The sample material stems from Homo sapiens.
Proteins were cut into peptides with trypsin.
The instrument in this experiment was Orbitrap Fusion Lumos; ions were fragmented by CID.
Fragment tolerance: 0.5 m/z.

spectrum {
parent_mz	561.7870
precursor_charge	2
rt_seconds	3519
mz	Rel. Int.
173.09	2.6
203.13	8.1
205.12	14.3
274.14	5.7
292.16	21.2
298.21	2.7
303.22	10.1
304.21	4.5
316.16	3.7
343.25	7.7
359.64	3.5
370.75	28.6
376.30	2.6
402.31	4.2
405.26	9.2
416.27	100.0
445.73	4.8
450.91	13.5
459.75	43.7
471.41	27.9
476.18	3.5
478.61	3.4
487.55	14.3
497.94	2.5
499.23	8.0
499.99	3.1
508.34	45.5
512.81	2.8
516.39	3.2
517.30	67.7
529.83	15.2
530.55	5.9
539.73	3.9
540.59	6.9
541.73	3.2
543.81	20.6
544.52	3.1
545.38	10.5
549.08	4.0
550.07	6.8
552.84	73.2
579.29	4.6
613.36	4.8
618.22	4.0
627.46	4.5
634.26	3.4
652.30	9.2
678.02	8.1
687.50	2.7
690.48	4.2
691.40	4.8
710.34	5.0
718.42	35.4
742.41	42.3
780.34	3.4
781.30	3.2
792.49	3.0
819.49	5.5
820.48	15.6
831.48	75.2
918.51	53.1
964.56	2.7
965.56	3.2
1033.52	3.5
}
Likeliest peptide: [TMT6plex]-IQSC[Carbamidomethyl]LSDA
Match probability: 0.60
Alternative assignments: [TMT6plex]-IQSC[Carbamidomethyl]ISDA (0.40)
Explained peaks for the first candidate: y2 = 205.12, y3-H2O = 274.14, y3 = 292.16, b1 = 343.25, y4 = 405.26, b2 = 471.41, precursor-H2O²⁺ = 552.84, y6-H2O = 634.26, y6 = 652.30, b4 = 718.42, y7 = 780.34, b5 = 831.48, b6 = 918.51, b7 = 1033.52